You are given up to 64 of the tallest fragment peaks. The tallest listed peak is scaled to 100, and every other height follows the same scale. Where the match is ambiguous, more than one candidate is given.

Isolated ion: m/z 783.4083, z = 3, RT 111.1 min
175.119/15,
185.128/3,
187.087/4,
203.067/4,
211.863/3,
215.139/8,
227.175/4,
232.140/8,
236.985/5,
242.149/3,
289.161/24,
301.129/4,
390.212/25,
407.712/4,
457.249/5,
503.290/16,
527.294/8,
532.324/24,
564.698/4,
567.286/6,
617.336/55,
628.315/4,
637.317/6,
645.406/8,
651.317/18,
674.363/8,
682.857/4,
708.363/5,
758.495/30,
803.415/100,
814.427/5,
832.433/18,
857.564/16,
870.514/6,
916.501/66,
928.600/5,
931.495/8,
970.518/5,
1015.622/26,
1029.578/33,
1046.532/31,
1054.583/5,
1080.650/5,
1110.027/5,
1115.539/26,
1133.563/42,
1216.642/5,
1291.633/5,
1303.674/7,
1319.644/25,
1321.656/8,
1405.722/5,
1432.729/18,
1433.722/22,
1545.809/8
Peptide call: RGELAFGTVDSWLIWNLTGGR, very high
Mass error: -1.8 ppm | Backbone bonds with an ion: 15 of 20 | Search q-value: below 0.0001 | Source protein: Glycerol kinase (glpK, A1BAA6) | Residues: 155-175 | Protein's organism: Paracoccus denitrificans | Neutral mass: 2347.203 Da | Residues whose order the peaks leave open: R1-A5, G7-T8
Marked peaks: 803.415 -> y7, 916.501 -> y8, 617.336 -> y6, 1133.563 -> b11, 1029.578 -> y9, 1046.532 -> b10, 1115.539 -> b11-H2O, 1319.644 -> b12, 390.212 -> y4, 289.161 -> y3, 1433.722 -> b13 isotope, 1432.729 -> b13, 651.317 -> b12-H2O++, 832.433 -> b8, 503.290 -> y5, 175.119 -> y1, 527.294 -> b5, 931.495 -> b9, 232.140 -> y2, 674.363 -> b6, 215.139 -> internal-LT, 1545.809 -> b14, 567.286 -> b11++, 708.363 -> b13-NH3++, 814.427 -> b8-H2O, 457.249 -> b9-H2O++, 407.712 -> b8-H2O++, 301.129 -> internal-WN, 203.067 -> internal-DS, 227.175 -> internal-LI, 185.128 -> internal-LA
Apparently also in the isolation window: LEGADLDHGLSQVSAVILPFIR, charge 3, m/z 784.10; its peaks: 532.324 -> y4, 645.406 -> y5, 758.495 -> y6, 857.564 -> y7, 928.600 -> y8

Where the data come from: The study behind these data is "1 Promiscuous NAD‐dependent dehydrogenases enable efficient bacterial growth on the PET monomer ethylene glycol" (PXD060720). The biological material was derived from Paracoccus denitrificans SD1. Recorded for this sample: material: cells. For digestion, trypsin was used. MS/MS on Orbitrap Exploris 480, fragmentation by HCD.